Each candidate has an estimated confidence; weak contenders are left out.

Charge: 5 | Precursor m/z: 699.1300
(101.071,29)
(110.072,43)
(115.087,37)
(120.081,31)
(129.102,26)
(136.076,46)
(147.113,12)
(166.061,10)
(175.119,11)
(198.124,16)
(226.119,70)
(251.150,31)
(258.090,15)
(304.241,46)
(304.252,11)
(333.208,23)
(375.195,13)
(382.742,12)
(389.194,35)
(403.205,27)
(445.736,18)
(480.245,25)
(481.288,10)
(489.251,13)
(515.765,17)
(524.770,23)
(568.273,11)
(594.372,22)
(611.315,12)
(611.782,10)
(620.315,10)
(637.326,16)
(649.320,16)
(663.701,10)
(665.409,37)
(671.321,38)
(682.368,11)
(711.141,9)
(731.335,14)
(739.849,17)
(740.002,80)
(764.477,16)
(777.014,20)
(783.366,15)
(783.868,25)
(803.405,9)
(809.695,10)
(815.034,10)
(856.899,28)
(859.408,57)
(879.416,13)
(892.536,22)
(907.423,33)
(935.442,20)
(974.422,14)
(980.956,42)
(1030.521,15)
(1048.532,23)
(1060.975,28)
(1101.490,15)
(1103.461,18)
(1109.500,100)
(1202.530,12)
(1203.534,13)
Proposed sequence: LHNFHQLSAPQPC[Carbamidomethyl]FTFSHPNRDPMIDNNR picked at isotope +1
Confidence in the match: fair, 70%
Other possibilities: LHNFHQLSAPQ[Deamidated]PC[Carbamidomethyl]FTFSHPNRDPMIDNNR [speculative, 15%]
Organism: Homo sapiens
Observed mass: 3490.614 Da (M+1 peak)
Explained peaks for the leading candidate: 101.07 immonium Q | 110.07 immonium H | 120.08 immonium F | 175.12 y1 | 198.12 int PQ-28 | 226.12 int PQ | 251.15 b2 | 258.09 int PC[Carbamidomethyl] | 389.19 b6^2 | 403.21 y3 | 445.74 b7^2 | 480.25 b8-18^2 | 489.25 b8^2 | 515.77 b9-18^2 | 524.77 b9^2 | 637.33 b11^2 | 649.32 b5 | 671.32 y11^2 | 731.34 y12-17^2 | 739.85 y12^2 | 740.00 y18^3 | 783.37 y13^2 | 783.87 y13^2+i | 815.03 y20^3 | 856.90 y14^2 | 859.41 y7 | 907.42 y15^2 | 980.96 y16^2 | 1030.52 b9-18 | 1048.53 b9 | 1060.98 y17^2 | 1109.50 y18^2

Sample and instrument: Sample origin: Homo sapiens. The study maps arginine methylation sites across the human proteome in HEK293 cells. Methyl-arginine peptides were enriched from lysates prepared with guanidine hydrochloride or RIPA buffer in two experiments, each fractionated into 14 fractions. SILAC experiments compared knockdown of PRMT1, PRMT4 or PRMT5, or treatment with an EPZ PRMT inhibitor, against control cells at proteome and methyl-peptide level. The sample: strain: HEK293; material: cells; fraction: 02. The enzyme used for digestion was trypsin. The spectra were recorded with HCD fragmentation.